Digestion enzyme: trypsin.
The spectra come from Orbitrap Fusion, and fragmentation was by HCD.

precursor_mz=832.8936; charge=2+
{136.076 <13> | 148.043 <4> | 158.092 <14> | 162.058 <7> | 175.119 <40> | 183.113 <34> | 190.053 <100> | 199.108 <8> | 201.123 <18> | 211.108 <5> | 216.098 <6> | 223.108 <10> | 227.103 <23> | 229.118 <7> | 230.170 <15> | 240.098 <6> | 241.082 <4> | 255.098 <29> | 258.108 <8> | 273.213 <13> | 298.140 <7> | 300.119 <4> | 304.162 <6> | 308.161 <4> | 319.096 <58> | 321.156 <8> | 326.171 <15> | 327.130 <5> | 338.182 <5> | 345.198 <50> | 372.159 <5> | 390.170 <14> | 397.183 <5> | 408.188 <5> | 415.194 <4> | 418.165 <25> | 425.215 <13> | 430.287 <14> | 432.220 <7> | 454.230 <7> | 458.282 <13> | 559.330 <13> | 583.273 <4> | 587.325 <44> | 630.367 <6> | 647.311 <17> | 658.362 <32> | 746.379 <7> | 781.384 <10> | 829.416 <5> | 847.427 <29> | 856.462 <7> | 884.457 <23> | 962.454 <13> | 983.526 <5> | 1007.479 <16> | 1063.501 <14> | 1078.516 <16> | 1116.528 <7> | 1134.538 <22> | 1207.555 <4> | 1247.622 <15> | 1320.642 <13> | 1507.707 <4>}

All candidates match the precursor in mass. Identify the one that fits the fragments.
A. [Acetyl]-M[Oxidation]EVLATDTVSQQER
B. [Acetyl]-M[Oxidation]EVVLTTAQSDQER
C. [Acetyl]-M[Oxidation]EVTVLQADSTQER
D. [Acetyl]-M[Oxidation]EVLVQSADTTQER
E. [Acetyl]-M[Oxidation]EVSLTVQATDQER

Candidate A, [Acetyl]-M[Oxidation]EVLATDTVSQQER. For the b and y ions, the match counts are 13 for A, 7 for B, 7 for C, 8 for D and 7 for E.

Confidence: very strong, 99%
Identified fragments: 158.092 is y1-NH3, 162.058 is a1, 175.119 is y1, 183.113 is int(TV-H2O), 190.053 is b1, 201.123 is int(TV), 211.108 is int(EV-H2O), 216.098 is int(SQ), 229.118 is int(EV), 240.098 is int(QE-H2O), 255.098 is b2-CH4SO, 258.108 is int(QE), 304.162 is y2, 319.096 is b2, 390.170 is a3, 415.194 is y3-NH3, 418.165 is b3, 432.220 is y3, 647.311 is y5, 746.379 is y6, 829.416 is y7-H2O, 847.427 is y7, 962.454 is y8, 1063.501 is y9, 1116.528 is y10-H2O, 1134.538 is y10, 1247.622 is y11